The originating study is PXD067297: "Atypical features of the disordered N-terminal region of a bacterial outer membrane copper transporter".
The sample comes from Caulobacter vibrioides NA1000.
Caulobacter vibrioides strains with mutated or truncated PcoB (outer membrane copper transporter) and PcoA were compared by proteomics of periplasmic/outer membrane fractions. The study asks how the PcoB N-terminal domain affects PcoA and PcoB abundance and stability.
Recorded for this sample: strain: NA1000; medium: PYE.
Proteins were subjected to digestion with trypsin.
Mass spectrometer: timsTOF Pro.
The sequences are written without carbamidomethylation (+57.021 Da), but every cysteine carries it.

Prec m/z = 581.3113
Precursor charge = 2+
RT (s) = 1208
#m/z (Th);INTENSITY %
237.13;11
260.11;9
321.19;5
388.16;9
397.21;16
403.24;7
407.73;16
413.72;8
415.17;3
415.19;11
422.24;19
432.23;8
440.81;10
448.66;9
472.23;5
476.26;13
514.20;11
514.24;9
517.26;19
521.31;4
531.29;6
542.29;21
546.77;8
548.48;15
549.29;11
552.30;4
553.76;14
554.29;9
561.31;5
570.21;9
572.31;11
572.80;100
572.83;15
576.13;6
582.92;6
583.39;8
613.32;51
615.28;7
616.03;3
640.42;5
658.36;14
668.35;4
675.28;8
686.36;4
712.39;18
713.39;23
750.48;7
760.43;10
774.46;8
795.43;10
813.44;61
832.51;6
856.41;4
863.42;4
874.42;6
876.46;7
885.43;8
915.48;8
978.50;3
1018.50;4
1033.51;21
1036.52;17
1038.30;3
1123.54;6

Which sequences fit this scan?
KGYTVHGMLR
Conf.: confident

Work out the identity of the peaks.
572.80 p-NH3^2, 813.44 y7, 613.32 y5, 1033.51 y9, 517.26 y9^2, 712.39 y6, 658.36 a6, 476.26 y4, 549.29 b5, 572.31 p-H2O^2, 795.43 y7-H2O, 432.23 b4-H2O, 531.29 b5-H2O, 874.42 b8, 321.19 a3, 521.31 a5, 856.41 b8-H2O, 668.35 b6-H2O, 686.36 b6

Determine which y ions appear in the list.
y4, y5, y6, y7 and y9.

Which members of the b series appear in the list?
b5, b6 and b8.